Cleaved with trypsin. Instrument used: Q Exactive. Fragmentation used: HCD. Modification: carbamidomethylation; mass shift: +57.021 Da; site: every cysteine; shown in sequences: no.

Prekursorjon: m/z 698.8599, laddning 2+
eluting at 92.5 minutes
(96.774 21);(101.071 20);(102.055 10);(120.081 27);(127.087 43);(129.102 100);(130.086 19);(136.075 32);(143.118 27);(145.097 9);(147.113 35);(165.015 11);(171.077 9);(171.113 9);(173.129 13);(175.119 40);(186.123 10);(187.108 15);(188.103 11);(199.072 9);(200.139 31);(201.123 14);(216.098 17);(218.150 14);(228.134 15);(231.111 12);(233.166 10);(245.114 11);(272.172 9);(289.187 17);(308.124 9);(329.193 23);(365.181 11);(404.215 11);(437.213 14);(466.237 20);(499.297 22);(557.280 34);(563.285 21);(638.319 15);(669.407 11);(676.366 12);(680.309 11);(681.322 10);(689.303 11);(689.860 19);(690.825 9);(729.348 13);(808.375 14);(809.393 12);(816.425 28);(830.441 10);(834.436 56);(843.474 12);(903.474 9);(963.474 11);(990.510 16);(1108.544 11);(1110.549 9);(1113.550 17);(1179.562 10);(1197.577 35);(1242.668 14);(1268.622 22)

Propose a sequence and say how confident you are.
  KASFEPVAYDAAK | almost certain, 99%

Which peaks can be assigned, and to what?
imm(E): 102.055
imm(F): 120.081
y1-H2O+: 129.102
y1-NH3+: 130.086
imm(Y): 136.075
y1+: 147.113
b2+: 200.139
y2-NH3+: 201.123
y2+: 218.150
y3+: 289.187
y4+: 404.215
b5+: 563.285
y6+: 638.319
p-H2O++: 689.860
y8-H2O+: 816.425
b8+: 830.441
y8+: 834.436
y9+: 963.474
b10+: 1108.544
y10+: 1110.549
b11+: 1179.562
y11+: 1197.577
y12+: 1268.622

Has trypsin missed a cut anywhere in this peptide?
The missed-cleavage count is 1, with no cut after K1.